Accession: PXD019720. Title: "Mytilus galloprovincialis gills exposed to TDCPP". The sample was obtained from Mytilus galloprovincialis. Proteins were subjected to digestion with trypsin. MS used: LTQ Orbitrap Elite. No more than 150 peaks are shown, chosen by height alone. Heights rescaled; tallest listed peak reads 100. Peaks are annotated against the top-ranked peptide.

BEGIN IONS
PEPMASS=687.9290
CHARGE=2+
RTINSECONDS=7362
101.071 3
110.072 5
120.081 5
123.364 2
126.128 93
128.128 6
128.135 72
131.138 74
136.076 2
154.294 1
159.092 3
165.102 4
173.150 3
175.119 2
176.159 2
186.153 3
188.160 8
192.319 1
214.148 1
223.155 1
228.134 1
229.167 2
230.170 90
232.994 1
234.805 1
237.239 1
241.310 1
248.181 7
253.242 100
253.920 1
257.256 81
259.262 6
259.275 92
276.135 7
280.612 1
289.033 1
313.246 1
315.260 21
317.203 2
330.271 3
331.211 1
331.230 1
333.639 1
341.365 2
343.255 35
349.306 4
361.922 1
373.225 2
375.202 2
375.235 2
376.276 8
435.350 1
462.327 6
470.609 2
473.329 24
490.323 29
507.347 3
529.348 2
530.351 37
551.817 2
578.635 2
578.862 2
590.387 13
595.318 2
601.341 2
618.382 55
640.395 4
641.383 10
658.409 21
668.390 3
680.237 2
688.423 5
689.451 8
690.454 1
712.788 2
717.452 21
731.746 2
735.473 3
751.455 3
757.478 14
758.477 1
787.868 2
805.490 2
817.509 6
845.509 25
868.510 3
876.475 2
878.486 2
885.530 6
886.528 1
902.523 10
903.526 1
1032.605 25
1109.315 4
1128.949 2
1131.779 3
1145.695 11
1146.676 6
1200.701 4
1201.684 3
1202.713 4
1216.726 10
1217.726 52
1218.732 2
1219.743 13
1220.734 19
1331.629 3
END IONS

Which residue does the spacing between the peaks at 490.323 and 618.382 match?
Peak-to-peak difference 128.059; matches glutamine (Q), residue mass 128.059.

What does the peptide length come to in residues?
Length: 8 residues.

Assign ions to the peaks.
m/z 101.07: imm. Q
m/z 120.08: imm. F
m/z 126.13: reporter
m/z 128.13: reporter
m/z 128.14: reporter
m/z 131.14: reporter
m/z 230.17: whole tag
m/z 315.26: a(1)
m/z 343.26: b(1)
m/z 375.20: FQV internal
m/z 376.28: y(1)
m/z 462.33: a(2)
m/z 473.33: y(2)
m/z 490.32: b(2)
m/z 530.35: y(3)
m/z 590.39: a(3)
m/z 618.38: b(3)
m/z 640.40: y(4)-H2O
m/z 641.38: y(4)-NH3
m/z 658.41: y(4)
m/z 689.45: a(4)
m/z 690.45: a(4) iso1
m/z 717.45: b(4)
m/z 757.48: y(5)
m/z 758.48: y(5) iso1
m/z 817.51: a(5)
m/z 845.51: b(5)
m/z 868.51: y(6)-NH3
m/z 885.53: y(6)
m/z 886.53: y(6) iso1
m/z 902.52: b(6)
m/z 903.53: b(6) iso1
m/z 1032.61: y(7)

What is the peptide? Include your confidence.
[+229.1629]-LFQVQGPK[+229.1629]
ID confidence: secure
Alternatives: none close